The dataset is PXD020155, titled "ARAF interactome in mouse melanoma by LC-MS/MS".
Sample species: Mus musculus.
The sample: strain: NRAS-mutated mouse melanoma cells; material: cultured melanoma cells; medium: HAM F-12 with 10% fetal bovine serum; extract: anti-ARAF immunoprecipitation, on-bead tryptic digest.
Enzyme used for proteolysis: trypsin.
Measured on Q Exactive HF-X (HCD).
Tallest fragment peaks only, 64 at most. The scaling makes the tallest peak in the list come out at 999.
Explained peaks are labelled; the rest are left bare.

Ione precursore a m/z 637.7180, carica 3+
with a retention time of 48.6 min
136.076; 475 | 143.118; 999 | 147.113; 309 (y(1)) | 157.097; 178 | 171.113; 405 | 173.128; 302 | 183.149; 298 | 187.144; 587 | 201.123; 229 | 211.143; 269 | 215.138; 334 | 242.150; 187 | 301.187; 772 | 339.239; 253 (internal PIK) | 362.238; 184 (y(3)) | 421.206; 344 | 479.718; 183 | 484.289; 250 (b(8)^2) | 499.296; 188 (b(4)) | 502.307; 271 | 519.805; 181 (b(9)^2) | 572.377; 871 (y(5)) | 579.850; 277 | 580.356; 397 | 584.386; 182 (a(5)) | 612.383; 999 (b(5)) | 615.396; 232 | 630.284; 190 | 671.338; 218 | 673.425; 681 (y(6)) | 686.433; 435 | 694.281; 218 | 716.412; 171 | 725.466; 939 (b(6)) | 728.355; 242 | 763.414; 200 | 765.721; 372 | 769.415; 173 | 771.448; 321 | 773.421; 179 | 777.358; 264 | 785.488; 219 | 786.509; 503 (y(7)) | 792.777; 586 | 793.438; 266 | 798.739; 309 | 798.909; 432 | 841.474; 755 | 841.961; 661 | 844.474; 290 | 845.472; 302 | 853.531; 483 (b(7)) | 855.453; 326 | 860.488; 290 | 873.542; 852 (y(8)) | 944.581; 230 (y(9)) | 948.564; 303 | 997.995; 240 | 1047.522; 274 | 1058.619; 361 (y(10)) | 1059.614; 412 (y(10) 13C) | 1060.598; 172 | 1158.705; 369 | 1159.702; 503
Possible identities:
- QRITILQNASITPIKSK (prob. 0.99)
PTMs: none; Theoretical neutral mass: 1910.1313 Da; Error: +0.5 ppm; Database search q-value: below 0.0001; Protein match: Filamin A-interacting protein 1-like (Filip1l, Q6P6L0); Position in protein: 942-958; Taxon: Mus musculus; Precursor neutral mass: 1910.132 Da